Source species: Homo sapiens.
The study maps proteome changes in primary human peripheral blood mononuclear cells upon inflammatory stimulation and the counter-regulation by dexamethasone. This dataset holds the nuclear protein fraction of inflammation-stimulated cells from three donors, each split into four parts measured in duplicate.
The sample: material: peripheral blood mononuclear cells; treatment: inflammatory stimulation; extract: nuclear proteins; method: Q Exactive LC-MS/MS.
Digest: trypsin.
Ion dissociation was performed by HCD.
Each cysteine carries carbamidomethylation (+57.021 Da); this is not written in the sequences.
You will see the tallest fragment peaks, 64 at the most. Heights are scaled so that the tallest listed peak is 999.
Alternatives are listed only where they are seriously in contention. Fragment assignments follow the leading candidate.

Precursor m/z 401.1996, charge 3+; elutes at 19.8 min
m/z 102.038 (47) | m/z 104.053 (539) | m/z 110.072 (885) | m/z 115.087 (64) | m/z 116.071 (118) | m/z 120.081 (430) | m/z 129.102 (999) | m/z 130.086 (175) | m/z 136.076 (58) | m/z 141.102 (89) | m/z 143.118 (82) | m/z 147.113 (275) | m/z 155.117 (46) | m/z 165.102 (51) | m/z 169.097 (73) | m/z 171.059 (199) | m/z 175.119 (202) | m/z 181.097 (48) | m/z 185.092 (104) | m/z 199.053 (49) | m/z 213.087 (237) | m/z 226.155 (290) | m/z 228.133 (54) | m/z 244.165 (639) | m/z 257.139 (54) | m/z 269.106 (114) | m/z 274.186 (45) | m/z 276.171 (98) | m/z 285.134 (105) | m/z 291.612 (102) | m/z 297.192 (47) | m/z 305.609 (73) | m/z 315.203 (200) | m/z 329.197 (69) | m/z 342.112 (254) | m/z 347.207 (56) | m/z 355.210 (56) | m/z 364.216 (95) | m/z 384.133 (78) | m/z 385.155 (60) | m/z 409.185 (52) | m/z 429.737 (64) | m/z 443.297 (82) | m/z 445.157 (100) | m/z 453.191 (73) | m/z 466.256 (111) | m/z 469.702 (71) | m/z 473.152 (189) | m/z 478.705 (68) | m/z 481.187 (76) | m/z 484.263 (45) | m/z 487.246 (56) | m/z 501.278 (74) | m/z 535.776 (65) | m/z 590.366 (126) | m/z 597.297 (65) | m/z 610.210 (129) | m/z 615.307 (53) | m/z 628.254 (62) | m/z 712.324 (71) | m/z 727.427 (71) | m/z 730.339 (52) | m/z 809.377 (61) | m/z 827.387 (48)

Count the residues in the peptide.
A total of 10 residues.

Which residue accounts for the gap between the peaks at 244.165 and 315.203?
The residue matching the gap of 71.038 is alanine (A), residue mass 71.037.

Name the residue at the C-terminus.
That is lysine (K).

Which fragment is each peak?
147.113 → y1
244.165 → y2
315.203 → y3
443.297 → y4
590.366 → y5
727.427 → y6
364.216 → y6++
429.737 → y7++
487.246 → y8++
535.776 → y9++
129.102 → y1-H2O
130.086 → y1-NH3
226.155 → y2-H2O
297.192 → y3-H2O
141.102 → internal AP-CO
169.097 → internal AP
185.092 → internal PD-CO
213.087 → internal PD
257.139 → internal HF-CO
269.106 → internal MH
276.171 → internal FK
285.134 → internal HF
347.207 → internal FKA
384.133 → internal DMH
481.187 → internal PDMH
484.263 → internal HFKA
628.254 → internal PDMHF
104.053 → imm. M
110.072 → imm. H
120.081 → imm. F

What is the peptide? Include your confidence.
#1 MPDMHFKAPK [high, 99%]

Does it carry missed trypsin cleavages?
1 skipped, after K7.

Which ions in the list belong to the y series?
y1, y2, y3, y4, y5, y6, y7, y8 and y9.